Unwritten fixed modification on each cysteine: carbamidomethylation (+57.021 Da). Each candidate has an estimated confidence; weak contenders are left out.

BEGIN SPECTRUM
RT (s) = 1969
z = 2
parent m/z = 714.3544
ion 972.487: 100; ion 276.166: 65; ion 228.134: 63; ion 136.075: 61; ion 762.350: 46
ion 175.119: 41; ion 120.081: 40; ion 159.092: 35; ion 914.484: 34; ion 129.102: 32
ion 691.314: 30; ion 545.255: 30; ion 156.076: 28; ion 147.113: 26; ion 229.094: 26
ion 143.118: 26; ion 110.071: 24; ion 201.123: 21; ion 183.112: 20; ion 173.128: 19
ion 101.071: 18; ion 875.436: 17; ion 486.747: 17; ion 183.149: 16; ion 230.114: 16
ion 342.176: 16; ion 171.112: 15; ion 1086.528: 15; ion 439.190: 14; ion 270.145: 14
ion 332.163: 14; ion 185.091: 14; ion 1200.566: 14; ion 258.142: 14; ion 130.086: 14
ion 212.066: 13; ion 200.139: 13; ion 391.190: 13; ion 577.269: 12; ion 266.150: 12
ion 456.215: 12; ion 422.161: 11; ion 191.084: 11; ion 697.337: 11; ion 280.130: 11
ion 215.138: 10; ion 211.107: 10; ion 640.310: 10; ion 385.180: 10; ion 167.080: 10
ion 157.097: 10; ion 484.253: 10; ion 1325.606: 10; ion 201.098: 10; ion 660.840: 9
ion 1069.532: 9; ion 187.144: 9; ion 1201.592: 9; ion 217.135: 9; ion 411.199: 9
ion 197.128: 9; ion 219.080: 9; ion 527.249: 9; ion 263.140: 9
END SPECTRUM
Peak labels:
ion	m/z
y1	175.119
y2	276.166
y3	391.190
y4	577.269
y5	691.314
y6	762.350
y7	875.436
y8	972.487
y8^2	486.747
y9	1086.528
y10	1200.566
b2	228.134
b3	342.176
b4	456.215
b2-NH3	211.107
b4-NH3	439.190
a2	200.139
int. NN-CO	201.098
int. NN	229.094
immonium W	159.092
Assignment: LNNNPIANWDTR (very strong, 99%)
Mods: none
Molecular formula: C61H94N20O20
Calculated monoisotopic mass: 1426.6953 Da
Precursor error: -0.8 ppm
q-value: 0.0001
Measured neutral mass: 1426.694 Da
Order not shown by the fragments: L1-N2

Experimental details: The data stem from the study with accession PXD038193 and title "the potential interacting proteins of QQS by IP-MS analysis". The sample material stems from Arabidopsis thaliana. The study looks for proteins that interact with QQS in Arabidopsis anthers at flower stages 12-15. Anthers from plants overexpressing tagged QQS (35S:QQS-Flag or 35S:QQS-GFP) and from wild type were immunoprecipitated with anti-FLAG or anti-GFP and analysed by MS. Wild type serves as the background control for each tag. Recorded for this sample: material: anthers; time: flower stage 12-15; genotype: wild type; extract: anti-FLAG immunoprecipitation. Protein digestion was performed with trypsin. Spectra were acquired by HCD fragmentation; the instrument was LTQ.